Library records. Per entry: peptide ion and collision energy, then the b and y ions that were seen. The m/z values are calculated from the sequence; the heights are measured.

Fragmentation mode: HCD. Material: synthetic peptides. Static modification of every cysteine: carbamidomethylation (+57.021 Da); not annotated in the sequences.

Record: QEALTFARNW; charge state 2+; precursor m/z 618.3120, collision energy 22
205.10|21 = y1+
258.11|28 = b2+
319.14|9 = y2+
329.15|20 = b3+
397.70|4 = y6++
442.23|13 = b4+
454.24|4 = y7++
475.24|15 = y3+
489.76|2 = y8++
516.27|10 = b9++
543.28|6 = b5+
546.28|35 = y4+
690.35|8 = b6+
693.35|67 = y5+
761.38|2 = b7+
794.39|100 = y6+
907.48|25 = y7+
917.48|5 = b8+
978.52|42 = y8+
1107.56|4 = y9+

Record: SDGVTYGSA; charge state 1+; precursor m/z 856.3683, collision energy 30
177.09|32 = y2+
203.07|16 = b2+
234.11|41 = y3+
260.09|100 = b3+
359.16|44 = b4+
397.17|47 = y4+
460.20|59 = b5+
498.22|44 = y5+
623.27|11 = b6+
680.29|13 = b7+

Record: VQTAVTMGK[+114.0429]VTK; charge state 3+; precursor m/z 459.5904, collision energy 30
147.11|16 = y1+
228.13|33 = b2+
248.16|16 = y2+
295.19|7 = y4++
323.70|4 = y5++
329.18|11 = b3+
347.23|13 = y3+
389.22|9 = y6++
400.22|18 = b4+
439.74|6 = y7++
489.28|5 = y8++
499.29|11 = b5+
524.79|2 = y9++
565.31|4 = b10++
575.32|4 = y10++
589.37|17 = y4+
600.34|5 = b6+
639.35|3 = y11++
646.39|100 = y5+
777.43|49 = y6+
788.40|1 = b8+
878.48|47 = y7+
977.54|14 = y8+
1048.58|6 = y9+

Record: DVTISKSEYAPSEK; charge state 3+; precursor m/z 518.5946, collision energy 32
147.11|13 = y1+
215.10|37 = b2+
230.62|6 = y4++
266.14|1 = y5++
276.16|5 = y2+
316.15|10 = b3+
363.19|8 = y3+
460.24|53 = y4+
519.76|15 = y9++
531.28|15 = y5+
563.27|54 = y10++
619.82|19 = y11++
670.34|100 = y12++
694.34|17 = y6+
823.38|8 = y7+
860.44|2 = b8+
910.42|45 = y8+
1038.51|7 = y9+
1125.54|28 = y10+

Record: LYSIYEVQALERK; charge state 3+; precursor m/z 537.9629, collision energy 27
147.11|2 = y1+
277.15|11 = b2+
303.21|2 = y2+
364.19|3 = b3+
422.26|2 = y7++
432.26|1 = y3+
486.78|2 = y8++
545.34|3 = y4+
568.31|21 = y9++
616.38|5 = y5+
624.85|9 = y10++
668.37|100 = y11++
744.44|7 = y6+
749.90|26 = y12++
843.50|5 = y7+
868.45|5 = b7+
972.55|4 = y8+
1135.61|5 = y9+

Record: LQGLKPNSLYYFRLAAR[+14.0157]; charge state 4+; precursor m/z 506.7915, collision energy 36
189.13|6 = y1+
242.15|4 = b2+
299.17|2 = b3+
374.23|1 = y6++
444.29|2 = y4+
455.77|3 = y7++
495.61|1 = y12+++
537.30|9 = y8++
538.30|6 = y13+++
593.84|3 = y9++
637.36|6 = y10++
694.38|9 = y11++
742.90|100 = y12++
806.95|5 = y13++

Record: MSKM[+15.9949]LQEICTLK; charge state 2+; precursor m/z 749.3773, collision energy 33
147.11|47 = y1+
219.08|8 = b2+
260.20|32 = y2+
347.17|44 = b3+
361.24|30 = y3+
432.70|6 = b7++
446.23|7 = y7++
494.21|22 = b4+
521.28|70 = y4+
607.29|14 = b5+
634.36|37 = y5+
640.34|54 = y10++
683.86|44 = y11++
735.35|8 = b6+
763.40|50 = y6+
864.40|13 = b7+
891.46|59 = y7+
977.48|11 = b8+
1004.54|100 = y8+
1151.58|48 = y9+
1279.67|5 = y10+

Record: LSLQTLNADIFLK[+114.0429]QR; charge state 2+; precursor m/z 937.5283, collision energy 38
175.12|25 = y1+
201.12|31 = b2+
303.18|23 = y2+
314.21|3 = b3+
442.27|4 = b4+
543.31|4 = b5+
545.32|29 = y3+
658.40|25 = y4+
805.47|48 = y5+
918.55|80 = y6+
1033.58|56 = y7+
1104.62|56 = y8+
1218.66|100 = y9+
1331.74|51 = y10+
1432.79|60 = y11+
1560.85|7 = y12+

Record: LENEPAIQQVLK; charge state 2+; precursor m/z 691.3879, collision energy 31
147.11|5 = y1+
243.13|32 = b2+
260.20|6 = y2+
357.18|23 = b3+
359.27|3 = y3+
448.78|23 = y8++
486.22|11 = b4+
487.32|7 = y4+
615.38|15 = y5+
654.31|1 = b6+
728.47|9 = y6+
767.39|2 = b7+
799.50|10 = y7+
896.56|100 = y8+
1025.60|7 = y9+
1139.64|16 = y10+
1268.68|2 = y11+

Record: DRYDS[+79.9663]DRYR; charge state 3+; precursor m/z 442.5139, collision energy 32
169.59|3 = y2++
175.12|25 = y1+
247.65|100 = y3++
272.14|14 = b2+
305.16|46 = y4++
338.18|39 = y2+
435.20|11 = b3+
550.23|24 = b4+
776.31|4 = y5+

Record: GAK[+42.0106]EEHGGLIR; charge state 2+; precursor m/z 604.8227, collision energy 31
129.07|7 = b2+
175.12|47 = y1+
288.20|8 = y2+
299.17|79 = b3+
326.70|12 = y6++
428.21|11 = b4+
455.74|9 = y8++
458.31|28 = y4+
515.33|87 = y5+
540.79|100 = y9++
576.31|28 = y10++
652.39|79 = y6+
694.32|30 = b6+
781.43|72 = y7+
910.47|86 = y8+
921.44|13 = b9+
1034.53|14 = b10+